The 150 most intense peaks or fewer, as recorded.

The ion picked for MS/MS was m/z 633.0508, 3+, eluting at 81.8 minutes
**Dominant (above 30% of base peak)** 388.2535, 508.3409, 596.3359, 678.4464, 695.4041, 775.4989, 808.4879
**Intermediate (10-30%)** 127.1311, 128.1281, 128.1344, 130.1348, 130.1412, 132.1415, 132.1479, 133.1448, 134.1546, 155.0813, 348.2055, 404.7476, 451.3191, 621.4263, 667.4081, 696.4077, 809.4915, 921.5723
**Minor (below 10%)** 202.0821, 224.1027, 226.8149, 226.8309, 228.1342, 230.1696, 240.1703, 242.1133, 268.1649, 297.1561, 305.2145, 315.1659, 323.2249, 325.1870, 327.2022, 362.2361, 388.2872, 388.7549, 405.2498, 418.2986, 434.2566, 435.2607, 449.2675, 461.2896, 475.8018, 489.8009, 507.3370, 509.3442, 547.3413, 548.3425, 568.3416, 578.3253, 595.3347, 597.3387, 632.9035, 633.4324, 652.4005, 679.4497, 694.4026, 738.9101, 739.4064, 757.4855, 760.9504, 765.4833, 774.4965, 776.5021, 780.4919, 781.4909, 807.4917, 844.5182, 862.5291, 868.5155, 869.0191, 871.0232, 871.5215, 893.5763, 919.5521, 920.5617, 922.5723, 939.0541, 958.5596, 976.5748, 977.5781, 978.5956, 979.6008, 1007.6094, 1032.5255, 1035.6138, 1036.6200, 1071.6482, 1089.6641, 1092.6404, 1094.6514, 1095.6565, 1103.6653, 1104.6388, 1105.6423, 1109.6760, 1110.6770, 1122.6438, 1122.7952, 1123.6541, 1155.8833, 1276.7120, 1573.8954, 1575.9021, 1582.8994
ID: [TMTpro]-GSFVLLGGSPGIGK[TMTpro]
Conf.: confident, 99%
Modified residues: a TMTpro tag on the N-terminus and a TMTpro tag on K14
Elemental formula: C75[13C]14H147N17[15N]4O23
Matched intensity: 86%
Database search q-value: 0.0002
Protein match: DNA repair protein RadA (radA, Q6MJQ7)
Taxon: Bdellovibrio bacteriovorus
Neutral mass: 1896.131 Da
Stretches of unproven order: none
Annotation:
- b4, 695.4041
- y2, 508.3409
- b5, 808.4879
- y5, 775.4989
- y5++, 388.2535
- b3, 596.3359
- y4, 678.4464
- y3, 621.4263
- b5 iso1, 809.4915
- tag reporter, 132.1479
- b4 iso1, 696.4077
- tag reporter, 132.1415
- y1, 451.3191
- tag reporter, 133.1448
- b6, 921.5723
- int PG, 155.0813
- tag reporter, 128.1281
- tag reporter, 130.1348
- tag reporter, 130.1412
- tag reporter, 127.1311
- tag reporter, 134.1546
- tag reporter, 128.1344
- a4, 667.4081
- y5 iso1, 776.5021
- b9, 1122.6438
- y2 iso1, 509.3442
- b8, 1035.6138
- b7, 978.5956
- y5++ iso1, 388.7549
- y8, 976.5748
- b3 iso1, 597.3387
- intact tag, 305.2145
- y4 iso1, 679.4497
- b9-H2O, 1104.6388
- a3, 568.3416
- a9, 1094.6514
- int PGI, 268.1649
- b2, 449.2675
- b6 iso1, 922.5723
- a5, 780.4919
- int GSP, 242.1133
- int LGG, 228.1342
- b9 iso1, 1123.6541
- y6, 862.5291
- int GSP-H2O, 224.1027
- b8 iso1, 1036.6200
- b9-H2O iso1, 1105.6423
- int GGS, 202.0821
- a6, 893.5763
- int LGGS, 315.1659
- y8-H2O, 958.5596
- b3-H2O, 578.3253
- int PGIG, 325.1870
- b1, 362.2361
- y8 iso1, 977.5781
- b7 iso1, 979.6008
- a9 iso1, 1095.6565
- y6-H2O, 844.5182
- y7, 919.5521
- y7 iso1, 920.5617
- y9, 1089.6641
- b11, 1276.7120
- a5 iso1, 781.4909
- y9-H2O, 1071.6482

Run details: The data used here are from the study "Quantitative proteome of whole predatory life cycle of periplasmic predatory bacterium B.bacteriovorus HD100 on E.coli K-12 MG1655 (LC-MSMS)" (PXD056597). Biological source: Bdellovibrio bacteriovorus HD100. Experimental condition: strain: HD100 and K-12 MG1655; material: cell pellet; genotype: wild type; medium: Ca/HEPES buffer. Digest: trypsin. Note that the instrument was Orbitrap Fusion Lumos.